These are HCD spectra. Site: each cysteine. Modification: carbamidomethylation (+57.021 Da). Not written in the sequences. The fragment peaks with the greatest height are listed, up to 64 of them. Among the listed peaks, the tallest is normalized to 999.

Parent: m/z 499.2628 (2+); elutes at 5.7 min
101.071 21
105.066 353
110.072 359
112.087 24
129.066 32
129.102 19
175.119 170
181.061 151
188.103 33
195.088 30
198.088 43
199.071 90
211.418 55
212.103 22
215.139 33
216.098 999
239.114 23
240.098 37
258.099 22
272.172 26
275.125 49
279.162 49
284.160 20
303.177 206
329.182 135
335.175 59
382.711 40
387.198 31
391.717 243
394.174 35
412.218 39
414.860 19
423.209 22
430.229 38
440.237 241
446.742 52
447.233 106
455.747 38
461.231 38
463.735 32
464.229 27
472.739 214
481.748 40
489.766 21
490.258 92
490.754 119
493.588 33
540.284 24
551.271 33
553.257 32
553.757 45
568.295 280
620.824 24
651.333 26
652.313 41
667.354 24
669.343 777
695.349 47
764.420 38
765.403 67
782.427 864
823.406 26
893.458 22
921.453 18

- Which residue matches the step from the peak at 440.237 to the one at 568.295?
  The gap comes to 128.058. The residue that fits is glutamine (Q), residue mass 128.059.

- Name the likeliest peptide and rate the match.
  #1 SQLTQHQR: 0.99

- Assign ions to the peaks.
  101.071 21 Q immonium
105.066 353 unassigned
110.072 359 H immonium
112.087 24 R-NH3 immonium
129.066 32 unassigned
129.102 19 unassigned
175.119 170 y1+
181.061 151 unassigned
188.103 33 a2+
195.088 30 unassigned
198.088 43 b2-H2O+
199.071 90 b2-NH3+
211.418 55 unassigned
212.103 22 unassigned
215.139 33 internal-LT
216.098 999 b2+
239.114 23 unassigned
240.098 37 unassigned
258.099 22 unassigned
272.172 26 unassigned
275.125 49 unassigned
279.162 49 unassigned
284.160 20 unassigned
303.177 206 y2+
329.182 135 b3+
335.175 59 y5++
382.711 40 y6-H2O++
387.198 31 unassigned
391.717 243 y6++
394.174 35 unassigned
412.218 39 b4-H2O+
414.860 19 unassigned
423.209 22 y3-NH3+
430.229 38 b4+
440.237 241 y3+
446.742 52 y7-H2O++
447.233 106 y7-NH3++
455.747 38 y7++
461.231 38 unassigned
463.735 32 unassigned
464.229 27 unassigned
472.739 214 unassigned
481.748 40 unassigned
489.766 21 unassigned
490.258 92 p-H2O++
490.754 119 p-NH3++
493.588 33 unassigned
540.284 24 unassigned
551.271 33 y4-NH3+
553.257 32 unassigned
553.757 45 unassigned
568.295 280 y4+
620.824 24 unassigned
651.333 26 y5-H2O+
652.313 41 y5-NH3+
667.354 24 a6+
669.343 777 y5+
695.349 47 b6+
764.420 38 y6-H2O+
765.403 67 y6-NH3+
782.427 864 y6+
823.406 26 b7+
893.458 22 y7-NH3+
921.453 18 unassigned

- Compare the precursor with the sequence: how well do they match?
  The expected m/z is 499.2623, making the error +1.0 ppm.